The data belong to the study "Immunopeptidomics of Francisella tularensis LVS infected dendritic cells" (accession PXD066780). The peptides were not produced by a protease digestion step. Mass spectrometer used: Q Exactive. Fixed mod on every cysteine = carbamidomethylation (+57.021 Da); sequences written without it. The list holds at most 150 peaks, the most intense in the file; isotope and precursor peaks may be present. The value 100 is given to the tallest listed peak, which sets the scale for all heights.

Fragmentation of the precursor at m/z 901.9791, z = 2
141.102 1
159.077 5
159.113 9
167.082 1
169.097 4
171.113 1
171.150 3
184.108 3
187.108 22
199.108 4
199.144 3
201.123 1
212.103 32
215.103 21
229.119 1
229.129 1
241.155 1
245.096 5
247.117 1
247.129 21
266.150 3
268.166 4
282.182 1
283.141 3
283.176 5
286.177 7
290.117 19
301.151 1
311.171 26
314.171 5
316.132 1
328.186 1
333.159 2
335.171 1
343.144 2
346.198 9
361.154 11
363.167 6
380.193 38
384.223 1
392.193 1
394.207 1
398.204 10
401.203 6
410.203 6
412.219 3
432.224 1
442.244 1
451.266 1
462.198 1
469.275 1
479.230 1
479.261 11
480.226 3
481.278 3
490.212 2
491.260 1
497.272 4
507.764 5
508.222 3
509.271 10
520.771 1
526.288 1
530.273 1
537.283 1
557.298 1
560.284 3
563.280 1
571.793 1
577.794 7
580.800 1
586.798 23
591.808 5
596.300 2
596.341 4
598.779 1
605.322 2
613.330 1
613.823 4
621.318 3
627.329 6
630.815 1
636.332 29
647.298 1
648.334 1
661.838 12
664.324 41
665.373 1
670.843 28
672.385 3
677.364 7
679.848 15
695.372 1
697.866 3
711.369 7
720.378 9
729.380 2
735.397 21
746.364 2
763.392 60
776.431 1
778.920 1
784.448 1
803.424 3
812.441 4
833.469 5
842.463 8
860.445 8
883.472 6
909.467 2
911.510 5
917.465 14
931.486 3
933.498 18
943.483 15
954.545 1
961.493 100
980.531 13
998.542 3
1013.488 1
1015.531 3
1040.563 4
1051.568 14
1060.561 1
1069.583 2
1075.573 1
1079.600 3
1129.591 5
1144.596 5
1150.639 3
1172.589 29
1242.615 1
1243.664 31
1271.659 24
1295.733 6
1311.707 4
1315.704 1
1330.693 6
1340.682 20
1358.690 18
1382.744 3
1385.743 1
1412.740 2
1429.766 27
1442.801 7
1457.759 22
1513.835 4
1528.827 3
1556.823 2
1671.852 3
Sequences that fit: {"TGMAFRVPTPNVSVVDL": 0.99}
Mods: none
Monoisotopic mass: 1801.9397 Da
Explained intensity: 77%
Cleavages seen: 14 of 16
Measured neutral mass: 1801.944 Da
Order not fixed by the main ion series: T1-G2, P10-N11
What each peak is: 961.493 (b9); 763.392 (b7); 664.324 (b6); 212.103 (internal PN); 1243.664 (a12); 636.332 (b12^2); 1172.589 (b11); 670.843 (b13-H2O^2); 1429.766 (a14); 311.171 (internal PNV); 1271.659 (b12); 586.798 (b11^2); 1457.759 (b14); 187.108 (internal VS); 215.103 (internal VD); 247.129 (y2); 735.397 (a7); 1340.682 (b13-H2O); 290.117 (b3); 1358.690 (b13); 933.498 (a9); 943.483 (b9-H2O); 679.848 (b13^2); 361.154 (b4); 398.204 (internal PNVS); 509.271 (internal PTPNV); 720.378 (b14-H2O^2); 159.113 (internal VS-CO); 346.198 (y3); 860.445 (b8); 842.463 (y8); 1442.801 (y13); 577.794 (b11-H2O^2); 286.177 (internal VSV); 1330.693 (a13); 401.203 (internal SVVD); 1295.733 (y12); 410.203 (internal PTPN); 627.329 (b12-H2O^2); 1144.596 (a11); 314.171 (internal VVD); 159.077 (b2); 1040.563 (y10); 596.341 (internal PNVSVV); 169.097 (internal VS-H2O); 268.166 (internal VSV-H2O); 497.272 (internal PNVSV); 199.108 (internal PT); 1513.835 (y14); 508.222 (b5); 199.144 (internal VV); 171.150 (internal VV-CO); 184.108 (internal PN-CO); 480.226 (a5); 283.141 (internal NVS-H2O); 1671.852 (b16); 412.219 (internal TPNV); 1528.827 (a15); 596.300 (internal PTPNVS); 746.364 (b7-NH3); 343.144 (b4-H2O); 333.159 (a4); 490.212 (b5-H2O); 729.380 (b14^2); 1556.823 (b15); 647.298 (b6-NH3); 229.119 (y2-H2O); 171.113 (internal PT-CO); 778.920 (b15^2); 520.771 (b10-H2O^2); 328.186 (y3-H2O); 301.151 (internal NVS)